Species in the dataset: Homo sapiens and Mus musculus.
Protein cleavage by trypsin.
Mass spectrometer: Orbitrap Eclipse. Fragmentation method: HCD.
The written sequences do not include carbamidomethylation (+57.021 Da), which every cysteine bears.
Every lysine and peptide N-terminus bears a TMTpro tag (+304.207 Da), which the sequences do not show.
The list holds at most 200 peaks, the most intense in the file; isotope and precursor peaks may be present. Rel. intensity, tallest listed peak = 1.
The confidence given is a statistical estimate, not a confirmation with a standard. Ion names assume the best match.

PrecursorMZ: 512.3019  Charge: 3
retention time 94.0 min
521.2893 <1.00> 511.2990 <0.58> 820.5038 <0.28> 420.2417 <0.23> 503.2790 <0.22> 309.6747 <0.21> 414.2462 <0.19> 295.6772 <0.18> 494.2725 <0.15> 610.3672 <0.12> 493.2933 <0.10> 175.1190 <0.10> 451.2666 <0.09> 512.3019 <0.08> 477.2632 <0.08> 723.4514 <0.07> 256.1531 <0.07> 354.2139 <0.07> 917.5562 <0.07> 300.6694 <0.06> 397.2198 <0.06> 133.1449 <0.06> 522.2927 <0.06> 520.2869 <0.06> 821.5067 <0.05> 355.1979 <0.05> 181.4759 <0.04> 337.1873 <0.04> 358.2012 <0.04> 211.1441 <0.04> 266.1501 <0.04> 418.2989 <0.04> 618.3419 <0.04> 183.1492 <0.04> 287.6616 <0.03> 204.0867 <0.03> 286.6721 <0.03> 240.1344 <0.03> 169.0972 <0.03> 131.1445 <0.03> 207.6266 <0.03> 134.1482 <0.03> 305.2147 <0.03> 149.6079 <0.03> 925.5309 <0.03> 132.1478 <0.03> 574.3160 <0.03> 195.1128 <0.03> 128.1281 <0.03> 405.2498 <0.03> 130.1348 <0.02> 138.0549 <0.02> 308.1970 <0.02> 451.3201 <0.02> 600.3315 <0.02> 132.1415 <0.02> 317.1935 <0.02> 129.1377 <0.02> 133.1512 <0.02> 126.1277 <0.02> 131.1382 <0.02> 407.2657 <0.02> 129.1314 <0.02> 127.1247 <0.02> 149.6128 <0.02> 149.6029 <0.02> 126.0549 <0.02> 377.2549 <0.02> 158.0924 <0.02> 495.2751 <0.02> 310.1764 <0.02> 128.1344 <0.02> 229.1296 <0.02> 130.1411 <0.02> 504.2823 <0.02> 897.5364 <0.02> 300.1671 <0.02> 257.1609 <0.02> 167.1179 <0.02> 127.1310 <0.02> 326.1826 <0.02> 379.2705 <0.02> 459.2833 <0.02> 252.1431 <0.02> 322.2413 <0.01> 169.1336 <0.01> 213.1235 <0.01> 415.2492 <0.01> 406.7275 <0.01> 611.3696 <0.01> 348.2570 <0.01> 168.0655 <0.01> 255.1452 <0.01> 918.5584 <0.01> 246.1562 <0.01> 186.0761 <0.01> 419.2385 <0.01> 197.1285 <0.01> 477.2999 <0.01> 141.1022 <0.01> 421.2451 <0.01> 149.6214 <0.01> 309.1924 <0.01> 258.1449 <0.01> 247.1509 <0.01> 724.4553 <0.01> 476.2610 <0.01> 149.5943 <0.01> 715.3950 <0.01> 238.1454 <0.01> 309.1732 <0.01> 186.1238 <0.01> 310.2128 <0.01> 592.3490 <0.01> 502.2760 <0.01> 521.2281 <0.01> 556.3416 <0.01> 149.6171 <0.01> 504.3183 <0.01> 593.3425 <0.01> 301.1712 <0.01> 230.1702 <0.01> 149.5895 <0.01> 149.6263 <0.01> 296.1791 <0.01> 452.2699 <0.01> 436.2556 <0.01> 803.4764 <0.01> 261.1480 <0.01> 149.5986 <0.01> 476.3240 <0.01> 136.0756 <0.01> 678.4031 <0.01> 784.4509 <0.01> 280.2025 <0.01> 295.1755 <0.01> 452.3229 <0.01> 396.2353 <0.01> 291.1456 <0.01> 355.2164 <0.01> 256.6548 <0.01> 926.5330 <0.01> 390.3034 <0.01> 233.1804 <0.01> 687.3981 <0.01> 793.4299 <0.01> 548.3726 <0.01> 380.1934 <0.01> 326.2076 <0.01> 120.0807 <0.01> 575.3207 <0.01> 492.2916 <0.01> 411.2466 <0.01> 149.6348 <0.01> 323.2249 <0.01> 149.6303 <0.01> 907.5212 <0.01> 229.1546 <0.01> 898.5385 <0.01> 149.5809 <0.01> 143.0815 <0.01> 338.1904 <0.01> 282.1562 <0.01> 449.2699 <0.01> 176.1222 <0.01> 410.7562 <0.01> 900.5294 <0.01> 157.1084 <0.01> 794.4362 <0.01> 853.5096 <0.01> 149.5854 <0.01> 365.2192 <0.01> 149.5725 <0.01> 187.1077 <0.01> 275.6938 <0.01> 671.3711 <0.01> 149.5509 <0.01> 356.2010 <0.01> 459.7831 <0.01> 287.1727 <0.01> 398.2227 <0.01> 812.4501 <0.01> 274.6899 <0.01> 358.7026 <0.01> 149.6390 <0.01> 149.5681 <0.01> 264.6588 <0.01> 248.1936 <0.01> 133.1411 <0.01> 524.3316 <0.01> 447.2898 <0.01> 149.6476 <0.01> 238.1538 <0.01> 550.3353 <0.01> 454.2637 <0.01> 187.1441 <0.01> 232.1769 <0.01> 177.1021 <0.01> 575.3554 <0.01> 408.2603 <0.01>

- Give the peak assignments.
  175.12 y1+, 246.16 y2+, 317.19 y3+, 414.25 y4+, 207.63 y4++, 256.15 y5++, 610.37 y6+, 723.45 y7+, 820.50 y8+, 410.76 y8++, 917.56 y9+, 459.28 y9++, 420.24 b1+, 521.29 b2+, 618.34 b3+, 715.40 b4+, 812.45 b5+, 925.53 b6+, 157.11 y1-H2O+, 158.09 y1-NH3+, 229.13 y2-NH3+, 300.17 y3-NH3+, 396.24 y4-H2O+, 397.22 y4-NH3+, 494.27 y5-NH3+, 593.34 y6-NH3+, 803.48 y8-NH3+, 900.53 y9-NH3+, 503.28 b2-H2O+, 600.33 b3-H2O+, 907.52 b6-H2O+, 493.29 a2+, 687.40 a4+, 784.45 a5+, 897.54 a6+, 512.30 p+++, 141.10 internal-PA-CO, 143.08 internal-AA, 167.12 internal-PP-CO, 169.10 internal-PA, 169.13 internal-VP-CO, 183.15 internal-PL-CO, 195.11 internal-PP, 197.13 internal-VP, 211.14 internal-PL, 240.13 internal-PAA, 266.15 internal-PPA, 308.20 internal-PPL, 310.21 internal-PLV, 337.19 internal-PPAA, 365.22 internal-VPPA, 405.25 internal-PPPL, 407.27 internal-PPLV, 504.32 internal-PPPLV, 575.36 internal-PLVPPA, 305.21 tag ion, 126.13 reporter ion, 127.12 reporter ion, 127.13 reporter ion, 128.13 reporter ion, 128.13 reporter ion, 129.13 reporter ion, 129.14 reporter ion, 130.13 reporter ion, 130.14 reporter ion, 131.14 reporter ion, 131.14 reporter ion, 132.14 reporter ion, 132.15 reporter ion, 133.14 reporter ion, 133.14 reporter ion, 133.15 reporter ion, 134.15 reporter ion, 176.12 y1+ iso1, 256.65 y5++ iso1, 301.17 y3-NH3+ iso1, 338.19 internal-PPAA iso1, 398.22 y4-NH3+ iso1, 415.25 y4+ iso1, 421.25 b1+ iso1, 459.78 y9++ iso1, 495.28 y5-NH3+ iso1, 504.28 b2-H2O+ iso1, 522.29 b2+ iso1, 611.37 y6+ iso1, 724.46 y7+ iso1, 821.51 y8+ iso1, 898.54 a6+ iso1, 918.56 y9+ iso1, 926.53 b6+ iso1

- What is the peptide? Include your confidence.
  DTPPPLVPPAAR
How sure: confident

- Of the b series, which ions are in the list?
  b1, b2, b3, b4, b5 and b6.

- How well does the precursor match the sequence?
  Theoretical m/z = 512.3019, thus error = -0.1 ppm.